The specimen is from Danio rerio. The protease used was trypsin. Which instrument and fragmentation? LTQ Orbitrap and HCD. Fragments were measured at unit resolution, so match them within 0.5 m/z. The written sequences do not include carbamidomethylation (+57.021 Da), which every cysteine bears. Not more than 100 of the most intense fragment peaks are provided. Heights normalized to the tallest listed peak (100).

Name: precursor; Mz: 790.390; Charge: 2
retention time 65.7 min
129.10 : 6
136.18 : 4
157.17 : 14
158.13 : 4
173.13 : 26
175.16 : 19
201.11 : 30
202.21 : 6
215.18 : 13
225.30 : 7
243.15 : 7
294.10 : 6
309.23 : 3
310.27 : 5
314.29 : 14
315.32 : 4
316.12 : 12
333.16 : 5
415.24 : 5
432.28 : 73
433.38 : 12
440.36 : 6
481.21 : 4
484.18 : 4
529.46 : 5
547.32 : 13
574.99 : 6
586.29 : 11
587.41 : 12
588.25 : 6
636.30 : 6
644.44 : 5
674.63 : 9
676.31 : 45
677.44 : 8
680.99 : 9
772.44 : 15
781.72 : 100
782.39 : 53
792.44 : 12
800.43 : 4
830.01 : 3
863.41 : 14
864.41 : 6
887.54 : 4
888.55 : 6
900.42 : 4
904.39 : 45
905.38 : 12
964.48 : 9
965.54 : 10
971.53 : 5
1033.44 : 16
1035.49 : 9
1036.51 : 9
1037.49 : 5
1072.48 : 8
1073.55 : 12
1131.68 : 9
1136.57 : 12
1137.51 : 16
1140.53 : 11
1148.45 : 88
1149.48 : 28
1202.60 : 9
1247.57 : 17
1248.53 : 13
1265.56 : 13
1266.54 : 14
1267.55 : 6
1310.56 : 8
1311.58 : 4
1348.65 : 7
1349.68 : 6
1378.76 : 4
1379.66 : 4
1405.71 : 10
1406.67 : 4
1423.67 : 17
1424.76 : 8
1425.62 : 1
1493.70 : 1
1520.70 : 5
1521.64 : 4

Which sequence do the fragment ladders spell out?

Precursor record: m/z 790.390 | charge 2+ | neutral mass 1578.765 Da.

Reading from the C-terminal end, the y series starts at water plus a proton (19.018):
y1 175.16: +156.14 = R
y3 333.16: +158.00 = a gap, perhaps A + S, or G + T
y4 432.28: +99.12 = V
y5 547.32: +115.04 = D
y6 676.31: +128.99 = E
y 1140.53: +464.22 = a stretch of undetermined residues
y 1310.56: +170.03 = a gap, perhaps A + V, or G + L/I
y 1423.67: +113.11 = L/I
Beyond the last y ion, up to the whole peptide (MH+): 156.10 = R

Start at 1.007 (a proton) and follow the b series from the N-terminus:
b 440.36: +439.35 = a stretch of undetermined residues
b 587.41: +147.05 = F
b 904.39: +316.98 = a gap, perhaps M + W
b 1033.44: +129.05 = E
b 1148.45: +115.01 = D
b 1247.57: +99.12 = V
b 1348.65: +101.08 = T
b 1405.71: +57.06 = G
(MH+ - H2O) less the final b ion: 156.05 = R

From these steps alone: RL[170.03 Da]F[316.98 Da]EDVTGR. I and L are not distinguished.

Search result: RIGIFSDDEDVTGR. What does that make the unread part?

170.03 Da is GI, whose residues add up to 170.106.
316.98 Da is SDD, whose residues add up to 317.086.
Whole peptide: calculated 1578.764 Da, measured 1578.765.

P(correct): 0.99
Matched peaks:
a1+: 129.10
y1-H2O+: 157.17
y1+: 175.16
y2-NH3+: 215.18
b3-H2O+: 309.23
b3-NH3+: 310.27
y3-NH3+: 316.12
y3+: 333.16
y4-NH3+: 415.24
y4+: 432.28
y4+ iso1: 433.38
b4+: 440.36
y5+: 547.32
b5+: 587.41
b5+ iso1: 588.25
y6+: 676.31
y6+ iso1: 677.44
b7-NH3+: 772.44
precursor-H2O++: 781.72
b8-NH3+: 887.54
b8+: 904.39
b8+ iso1: 905.38
b9+: 1033.44
y10+: 1140.53
b10+: 1148.45
b10+ iso1: 1149.48
b11+: 1247.57
b11+ iso1: 1248.53
y12+: 1310.56
y12+ iso1: 1311.58
b12+: 1348.65
b12+ iso1: 1349.68
b13+: 1405.71
y13+: 1423.67
y13+ iso1: 1424.76